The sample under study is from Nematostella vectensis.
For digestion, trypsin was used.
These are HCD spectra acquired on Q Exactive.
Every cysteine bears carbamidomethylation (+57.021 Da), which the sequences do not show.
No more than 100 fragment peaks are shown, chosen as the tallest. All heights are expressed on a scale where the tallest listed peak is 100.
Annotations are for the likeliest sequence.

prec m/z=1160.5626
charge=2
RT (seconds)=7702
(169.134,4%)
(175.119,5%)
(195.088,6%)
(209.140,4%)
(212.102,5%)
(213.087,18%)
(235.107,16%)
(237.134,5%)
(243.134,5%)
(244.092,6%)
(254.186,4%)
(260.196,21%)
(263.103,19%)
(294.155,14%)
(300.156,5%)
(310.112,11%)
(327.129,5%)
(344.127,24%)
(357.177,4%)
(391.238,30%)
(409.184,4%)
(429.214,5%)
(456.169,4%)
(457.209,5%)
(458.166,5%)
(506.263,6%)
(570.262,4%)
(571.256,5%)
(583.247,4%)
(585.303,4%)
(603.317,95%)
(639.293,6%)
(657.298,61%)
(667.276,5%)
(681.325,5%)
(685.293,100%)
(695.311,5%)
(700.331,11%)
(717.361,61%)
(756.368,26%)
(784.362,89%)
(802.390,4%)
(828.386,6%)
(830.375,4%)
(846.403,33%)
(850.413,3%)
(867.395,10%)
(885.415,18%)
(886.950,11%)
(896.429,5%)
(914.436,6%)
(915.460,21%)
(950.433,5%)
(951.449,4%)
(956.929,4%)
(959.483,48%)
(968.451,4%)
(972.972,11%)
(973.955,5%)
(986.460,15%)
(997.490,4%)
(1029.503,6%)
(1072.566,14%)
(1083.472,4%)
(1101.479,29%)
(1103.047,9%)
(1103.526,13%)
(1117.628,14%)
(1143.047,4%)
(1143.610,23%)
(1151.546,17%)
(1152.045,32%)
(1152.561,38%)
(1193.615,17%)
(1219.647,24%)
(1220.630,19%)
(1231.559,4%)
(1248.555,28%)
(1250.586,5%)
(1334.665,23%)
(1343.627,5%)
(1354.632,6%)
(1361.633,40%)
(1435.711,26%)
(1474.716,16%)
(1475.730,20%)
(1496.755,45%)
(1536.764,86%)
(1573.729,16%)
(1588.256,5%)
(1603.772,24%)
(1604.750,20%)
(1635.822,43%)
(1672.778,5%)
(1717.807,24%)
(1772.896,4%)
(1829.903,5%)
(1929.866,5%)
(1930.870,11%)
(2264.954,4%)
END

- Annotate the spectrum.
  - 260.196: y2
- 391.238: y3
- 506.263: y4
- 603.317: y5
- 717.361: y6
- 846.403: y7
- 959.483: y8
- 1072.566: y9
- 1219.647: y10
- 1334.665: y11
- 1435.711: y12
- 1536.764: y13
- 1635.822: y14
- 1772.896: y15
- 886.950: y15++
- 1829.903: y16
- 915.460: y16++
- 972.972: y17++
- 1029.503: y18++
- 1103.047: y19++
- 263.103: b2
- 685.293: b6
- 784.362: b7
- 885.415: b8
- 986.460: b9
- 1101.479: b10
- 1248.555: b11
- 1361.633: b12
- 681.325: b12++
- 1474.716: b13
- 1603.772: b14
- 802.390: b14++
- 1717.807: b15
- 1929.866: b17
- 585.303: y5-H2O
- 700.331: y6-NH3
- 828.386: y7-H2O
- 667.276: b6-H2O
- 867.395: b8-H2O
- 968.451: b9-H2O
- 1083.472: b10-H2O
- 1343.627: b12-H2O
- 850.413: b15-H2O++
- 956.929: b17-NH3++
- 235.107: a2
- 657.298: a6
- 756.368: a7
- 1151.546: precursor-H2O++
- 1152.045: precursor-NH3++
- 195.088: int GH
- 209.140: int HV-CO
- 212.102: int NP
- 213.087: int PD
- 237.134: int HV
- 243.134: int LE
- 244.092: int EN
- 294.155: int GHV
- 310.112: int DGH
- 327.129: int NPD
- 344.127: int PDM
- 357.177: int LEN
- 409.184: int DGHV
- 456.169: int ENPD
- 457.209: int PDML
- 1475.730: b13 isotope
- 1930.870: b17 isotope

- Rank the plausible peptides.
  DFLDGHVTTDFILENPDMLK
ID confidence: very strong